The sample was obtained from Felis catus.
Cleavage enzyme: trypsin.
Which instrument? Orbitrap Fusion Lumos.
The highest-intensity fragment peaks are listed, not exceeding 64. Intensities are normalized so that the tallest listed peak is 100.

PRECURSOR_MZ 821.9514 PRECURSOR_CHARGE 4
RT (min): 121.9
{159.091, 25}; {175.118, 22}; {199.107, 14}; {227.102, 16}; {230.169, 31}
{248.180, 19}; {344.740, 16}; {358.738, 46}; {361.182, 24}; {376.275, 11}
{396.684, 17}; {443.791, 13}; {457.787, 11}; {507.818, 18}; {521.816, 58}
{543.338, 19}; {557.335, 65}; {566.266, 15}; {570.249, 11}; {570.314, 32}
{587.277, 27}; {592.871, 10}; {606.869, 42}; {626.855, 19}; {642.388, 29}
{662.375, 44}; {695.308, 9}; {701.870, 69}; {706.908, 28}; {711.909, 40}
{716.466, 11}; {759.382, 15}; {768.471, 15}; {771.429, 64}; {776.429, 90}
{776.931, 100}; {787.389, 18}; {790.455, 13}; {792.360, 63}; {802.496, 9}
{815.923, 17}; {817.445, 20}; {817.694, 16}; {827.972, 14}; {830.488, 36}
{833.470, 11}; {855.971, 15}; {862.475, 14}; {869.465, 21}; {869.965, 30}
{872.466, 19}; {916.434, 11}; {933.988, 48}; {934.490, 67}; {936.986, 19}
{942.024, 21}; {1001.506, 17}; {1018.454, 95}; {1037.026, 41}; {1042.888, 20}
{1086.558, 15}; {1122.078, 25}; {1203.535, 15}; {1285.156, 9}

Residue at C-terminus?
That is arginine (R).

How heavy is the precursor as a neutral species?
3283.776 Da, which is the difference m/z − 1.00728 multiplied by 4.

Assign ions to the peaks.
175.118: y_1 +R, 361.182: y_3 +GE, 587.277: y_5 +PE, 787.389: y_7 +SL, 916.434: y_8 +E, 701.870: y_10 2+ +K(tmt)E, 759.382: y_11 2+ +D, 815.923: y_12 2+ +L, 872.466: y_13 2+ +I, 936.986: y_14 2+ +E, 1001.506: y_15 2+ +E, 1037.026: y_16 2+ +A, 1086.558: y_17 2+ +V, 1122.078: y_18 2+ +A, 1285.156: y_21 2+ +PTQ, 716.466: b_2 +(tmt)-K(tmt)E, 358.738: b_2 2+, 457.787: b_4 2+ +PT, 521.816: b_5 2+ +Q, 557.335: b_6 2+ +A, 606.869: b_7 2+ +V, 642.388: b_8 2+ +A, 706.908: b_9 2+ +E, 771.429: b_10 2+ +E, 827.972: b_11 2+ +I, 942.024: b_13 2+ +LD, 790.455: b_15 3+ +K(tmt)E, 833.470: b_16 3+ +E, 862.475: b_17 3+ +S, 570.249: y_5-NH3, 817.445: precursor-H2O 4+, 817.694: precursor-NH3 4+, 199.107: internal PT, 227.102: internal EP, 230.169: intact tag

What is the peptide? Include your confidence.
(tmt)-K(tmt)EPTQAVAEEILDK(tmt)EESLPEGER
Confidence: near certain, 99%

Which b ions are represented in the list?
b2, b4, b5, b6, b7, b8, b9, b10, b11, b13, b15, b16 and b17.

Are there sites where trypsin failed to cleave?
2 (after K1 and K14).